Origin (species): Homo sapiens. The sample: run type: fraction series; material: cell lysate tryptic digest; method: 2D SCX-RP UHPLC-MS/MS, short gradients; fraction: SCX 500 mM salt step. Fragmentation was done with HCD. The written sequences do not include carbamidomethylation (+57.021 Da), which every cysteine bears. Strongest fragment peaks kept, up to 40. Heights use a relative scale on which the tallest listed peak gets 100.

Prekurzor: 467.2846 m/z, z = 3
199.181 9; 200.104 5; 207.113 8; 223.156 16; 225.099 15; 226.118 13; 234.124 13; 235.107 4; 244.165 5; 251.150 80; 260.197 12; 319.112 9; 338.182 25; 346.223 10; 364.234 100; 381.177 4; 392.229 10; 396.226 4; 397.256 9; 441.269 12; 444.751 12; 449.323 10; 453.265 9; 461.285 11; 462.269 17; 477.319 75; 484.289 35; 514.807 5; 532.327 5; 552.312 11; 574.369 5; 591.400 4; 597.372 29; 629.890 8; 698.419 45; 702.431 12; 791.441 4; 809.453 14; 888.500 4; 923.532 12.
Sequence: LHLIPQTLSHLK (90%)
Modified residues: none | Formula: C65H110N18O16 | Monoisotopic mass: 1398.8347 Da | Precursor mass error: -2.0 ppm | Intensity explained: 80% | Neutral mass: 1398.832 Da
Matched peaks:
364.234	b3
251.150	b2
477.319	b4
698.419	y6
484.289	y4
597.372	y5
338.182	int. LSH
462.269	y8++
223.156	a2
225.099	int. SH
809.453	y7-NH3
226.118	int. PQ
260.197	y2
923.532	y8
702.431	b6
461.285	p-H2O+++
346.223	b3-H2O
449.323	a4
453.265	y8-H2O++
397.256	y3
574.369	b5